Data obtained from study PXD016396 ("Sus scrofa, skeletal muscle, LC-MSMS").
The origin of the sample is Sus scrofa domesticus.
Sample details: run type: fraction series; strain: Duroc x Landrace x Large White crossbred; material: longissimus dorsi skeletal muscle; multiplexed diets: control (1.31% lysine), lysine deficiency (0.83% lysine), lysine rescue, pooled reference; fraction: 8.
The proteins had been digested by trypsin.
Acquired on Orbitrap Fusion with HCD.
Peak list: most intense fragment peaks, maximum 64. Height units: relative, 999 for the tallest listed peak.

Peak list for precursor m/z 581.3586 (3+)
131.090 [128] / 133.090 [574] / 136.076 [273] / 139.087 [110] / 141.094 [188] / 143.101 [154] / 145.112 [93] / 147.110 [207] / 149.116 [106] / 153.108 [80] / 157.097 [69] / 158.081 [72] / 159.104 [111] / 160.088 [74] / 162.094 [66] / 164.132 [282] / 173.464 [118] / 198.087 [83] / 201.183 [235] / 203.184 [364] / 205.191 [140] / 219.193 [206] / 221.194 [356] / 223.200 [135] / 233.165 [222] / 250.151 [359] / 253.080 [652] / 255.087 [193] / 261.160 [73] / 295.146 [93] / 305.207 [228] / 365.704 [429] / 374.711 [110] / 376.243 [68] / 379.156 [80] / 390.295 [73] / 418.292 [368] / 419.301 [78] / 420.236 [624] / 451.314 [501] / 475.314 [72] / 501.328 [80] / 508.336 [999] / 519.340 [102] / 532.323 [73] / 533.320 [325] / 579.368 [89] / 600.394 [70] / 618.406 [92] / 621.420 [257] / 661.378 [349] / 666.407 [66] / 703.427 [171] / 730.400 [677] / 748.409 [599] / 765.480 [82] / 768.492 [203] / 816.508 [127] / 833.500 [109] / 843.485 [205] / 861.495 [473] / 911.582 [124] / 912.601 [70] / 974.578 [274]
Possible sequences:
#1 (itraq8)-DIQSIIFLGK(itraq8) (secure)
Mass error: -3.4 ppm
Intensity explained: 40%
Bonds covered: 9 of 9
Measured neutral mass: 1741.054 Da
Residues whose order the peaks leave open: none
Peak annotations: 508.34: y2 | 730.40: b4-H2O | 420.24: b1 | 748.41: b4 | 451.31: y1 | 861.50: b5 | 661.38: b3 | 533.32: b2 | 974.58: b6 | 621.42: y3 | 843.49: b5-H2O | 768.49: y4 | 833.50: a5